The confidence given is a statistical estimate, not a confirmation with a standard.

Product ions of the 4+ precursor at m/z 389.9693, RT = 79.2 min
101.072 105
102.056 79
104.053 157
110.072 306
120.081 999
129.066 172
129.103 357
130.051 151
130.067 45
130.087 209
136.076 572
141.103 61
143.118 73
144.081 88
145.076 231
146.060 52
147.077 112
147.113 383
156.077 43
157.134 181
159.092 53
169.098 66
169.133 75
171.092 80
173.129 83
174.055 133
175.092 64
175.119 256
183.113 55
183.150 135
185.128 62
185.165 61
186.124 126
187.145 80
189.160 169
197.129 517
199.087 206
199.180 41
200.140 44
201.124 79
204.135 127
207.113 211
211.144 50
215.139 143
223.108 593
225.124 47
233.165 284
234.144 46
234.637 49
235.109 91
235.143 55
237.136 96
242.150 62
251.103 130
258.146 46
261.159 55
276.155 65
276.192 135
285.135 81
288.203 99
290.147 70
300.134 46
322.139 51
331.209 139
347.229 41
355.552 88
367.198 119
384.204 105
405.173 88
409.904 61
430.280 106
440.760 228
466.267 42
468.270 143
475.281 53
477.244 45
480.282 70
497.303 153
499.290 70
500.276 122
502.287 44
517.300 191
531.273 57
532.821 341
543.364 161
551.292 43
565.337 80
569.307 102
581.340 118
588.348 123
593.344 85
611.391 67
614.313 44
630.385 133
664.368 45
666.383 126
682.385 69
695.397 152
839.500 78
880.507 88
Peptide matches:
* EISYAIK(cam)NIHGVR: 90%
Formula: C69H113N21O20
Calculated monoisotopic mass: 1555.8471 Da
Precursor error: +0.7 ppm
Explained intensity: 22%
Bonds covered: 8 of 12
Observed mass: 1555.848 Da
Interpreted peaks: 102.056 = a1; 110.072 = imm H; 136.076 = imm Y; 175.119 = y1; 215.139 = a2; 225.124 = b2-H2O; 234.637 = y4^2; 322.139 = internal SYA; 331.209 = y3; 355.552 = y9^3; 409.904 = y10^3; 440.760 = y7^2; 468.270 = y4; 497.303 = y8^2; 532.821 = y9^2; 695.397 = y6; 880.507 = y7

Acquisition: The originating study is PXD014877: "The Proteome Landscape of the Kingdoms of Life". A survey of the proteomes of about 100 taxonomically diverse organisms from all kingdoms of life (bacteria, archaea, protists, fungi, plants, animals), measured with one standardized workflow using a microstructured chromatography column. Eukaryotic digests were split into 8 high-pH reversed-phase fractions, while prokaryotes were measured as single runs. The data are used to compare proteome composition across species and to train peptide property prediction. Sample details: organism: Gallus gallus; fraction: high-pH fraction 7. Protease for the digest: trypsin. Measured on Q Exactive (HCD).